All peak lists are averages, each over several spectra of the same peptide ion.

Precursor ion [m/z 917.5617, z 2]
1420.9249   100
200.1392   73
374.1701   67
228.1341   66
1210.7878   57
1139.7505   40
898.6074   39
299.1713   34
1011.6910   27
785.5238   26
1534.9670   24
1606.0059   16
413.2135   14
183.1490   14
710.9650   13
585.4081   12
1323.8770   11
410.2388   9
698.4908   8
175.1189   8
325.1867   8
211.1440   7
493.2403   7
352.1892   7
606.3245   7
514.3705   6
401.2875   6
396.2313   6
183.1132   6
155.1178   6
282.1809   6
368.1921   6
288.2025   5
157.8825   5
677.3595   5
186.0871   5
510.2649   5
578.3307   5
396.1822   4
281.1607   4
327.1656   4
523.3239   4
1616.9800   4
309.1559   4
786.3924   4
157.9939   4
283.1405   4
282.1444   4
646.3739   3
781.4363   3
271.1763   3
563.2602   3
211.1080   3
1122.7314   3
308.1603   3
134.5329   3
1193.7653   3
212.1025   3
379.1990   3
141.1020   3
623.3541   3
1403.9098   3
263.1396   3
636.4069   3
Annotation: 1420.9249 (y13), 200.1392 (a2), 228.1341 (b2), 1210.7878 (y11), 1139.7505 (y10), 898.6074 (y8), 299.1713 (b3), 1011.6910 (y9), 785.5238 (y7), 183.1490 (internal PI-CO), 710.9650 (y13²⁺), 585.4081 (y5), 1323.8770 (y12), 410.2388 (internal PIAQ), 698.4908 (y6), 175.1189 (y1), 211.1440 (internal PI), 493.2403 (b5-H2O), 606.3245 (b6-H2O), 514.3705 (y4), 401.2875 (y3), 282.1809 (internal PIA), 288.2025 (y2), 677.3595 (b7-H2O), 281.1607 (b3-H2O), 523.3239 (internal PIAQI), 282.1444 (b3-NH3), 271.1763 (a3), 211.1080 (b2-NH3), 1122.7314 (y10-NH3), 1193.7653 (y11-NH3), 1403.9098 (y13-NH3), 636.4069 (internal PIAQIL)
Leading candidate: NIAN[+0.9840]PIAQILSLALLLR
Est. probability: 0.99
Mods: deamidation on N4
Monoisotopic mass: 1833.1088 Da
Cleavages seen: 15 of 16
Species: Escherichia coli
Residues the ladder does not order: N1-I2

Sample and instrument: Biological source: Escherichia coli. Ion dissociation was performed by HCD.